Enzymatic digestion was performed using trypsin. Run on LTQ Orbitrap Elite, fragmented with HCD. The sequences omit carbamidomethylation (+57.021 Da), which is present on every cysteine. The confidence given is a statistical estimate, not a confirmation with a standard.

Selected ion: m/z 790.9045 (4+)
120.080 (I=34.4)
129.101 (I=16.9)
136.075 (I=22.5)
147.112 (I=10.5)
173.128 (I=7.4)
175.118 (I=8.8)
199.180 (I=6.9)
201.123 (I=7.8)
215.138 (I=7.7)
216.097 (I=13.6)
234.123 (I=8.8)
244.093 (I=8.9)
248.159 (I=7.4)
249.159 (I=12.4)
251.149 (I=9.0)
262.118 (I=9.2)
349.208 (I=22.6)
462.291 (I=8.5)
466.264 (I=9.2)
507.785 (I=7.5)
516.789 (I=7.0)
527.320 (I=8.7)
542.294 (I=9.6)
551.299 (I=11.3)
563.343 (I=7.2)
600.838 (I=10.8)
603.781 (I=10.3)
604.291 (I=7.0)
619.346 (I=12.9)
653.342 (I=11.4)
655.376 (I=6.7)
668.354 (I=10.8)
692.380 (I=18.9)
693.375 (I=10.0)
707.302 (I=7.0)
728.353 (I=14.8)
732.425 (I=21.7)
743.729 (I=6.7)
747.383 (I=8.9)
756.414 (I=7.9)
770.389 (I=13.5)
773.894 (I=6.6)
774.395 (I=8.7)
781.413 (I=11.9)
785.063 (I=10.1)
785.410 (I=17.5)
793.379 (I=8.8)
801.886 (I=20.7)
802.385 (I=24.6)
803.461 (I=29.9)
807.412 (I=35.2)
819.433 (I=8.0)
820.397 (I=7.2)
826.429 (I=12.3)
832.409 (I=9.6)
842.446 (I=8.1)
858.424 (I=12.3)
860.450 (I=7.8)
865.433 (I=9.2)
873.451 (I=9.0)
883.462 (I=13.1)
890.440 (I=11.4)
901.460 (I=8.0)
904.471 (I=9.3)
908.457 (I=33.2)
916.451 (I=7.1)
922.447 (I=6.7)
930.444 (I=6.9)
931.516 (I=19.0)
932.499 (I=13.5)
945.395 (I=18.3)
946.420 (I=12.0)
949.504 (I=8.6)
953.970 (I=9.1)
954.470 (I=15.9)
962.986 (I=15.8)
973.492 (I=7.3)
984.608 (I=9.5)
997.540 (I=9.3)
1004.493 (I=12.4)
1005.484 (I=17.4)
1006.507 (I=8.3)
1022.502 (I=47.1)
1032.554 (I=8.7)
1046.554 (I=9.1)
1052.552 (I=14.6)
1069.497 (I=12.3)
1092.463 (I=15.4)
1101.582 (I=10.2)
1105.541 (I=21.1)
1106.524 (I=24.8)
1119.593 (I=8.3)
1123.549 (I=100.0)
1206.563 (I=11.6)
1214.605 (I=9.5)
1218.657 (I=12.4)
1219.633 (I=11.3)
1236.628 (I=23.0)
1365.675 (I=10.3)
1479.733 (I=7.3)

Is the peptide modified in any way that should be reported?
No.

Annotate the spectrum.
y_1+ +K: 147.112
y_2+ +T: 248.159
y_3+ +T: 349.208
y_4+ +I: 462.291
y_5+ +T: 563.343
y_6+ +E: 692.380
y_7+ +D: 807.412
y_8+ +T: 908.457
y_9+ +N: 1022.502
y_10+ +T: 1123.549
y_11+ +I: 1236.628
y_12+ +E: 1365.675
y_13+ +N: 1479.733
b_5+: 619.346
b_6+ +L: 732.425
b_7+ +A: 803.461
b_8+ +Q: 931.516
b_8++: 466.264
b_9+ +T: 1032.554
b_9++: 516.789
b_10+ +S: 1119.593
b_11+ +V: 1218.657
b_17++: 962.986
y_1-H2O+: 129.101
y_8-H2O+: 890.440
y_9-H2O+: 1004.493
y_9-NH3+: 1005.484
y_10-H2O+: 1105.541
y_10-NH3+: 1106.524
y_22-NH3++: 1206.563
b_9-H2O++: 507.785
b_10-H2O+: 1101.582
b_10-H2O++: 551.299
b_11-H2O++: 600.838
b_17-H2O++: 953.970
b_17-NH3++: 954.470
a_2+: 249.159
internal VT-CO: 173.128
internal VT: 201.123
internal IT: 215.138
internal TN: 216.097
internal NF-CO: 234.123
internal NE: 244.093
internal NF: 262.118
imm F: 120.080
imm Y: 136.075

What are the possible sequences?
YLKDVLAQTSVTTNFNEITNTDETITTK (0.99)

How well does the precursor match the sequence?
Error +2.1 ppm vs. calculated m/z 790.9029.

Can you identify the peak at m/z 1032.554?
That's b_9+ at m/z 1032.554, in other words the first 9 residues (YLKDVLAQT), charge 1+.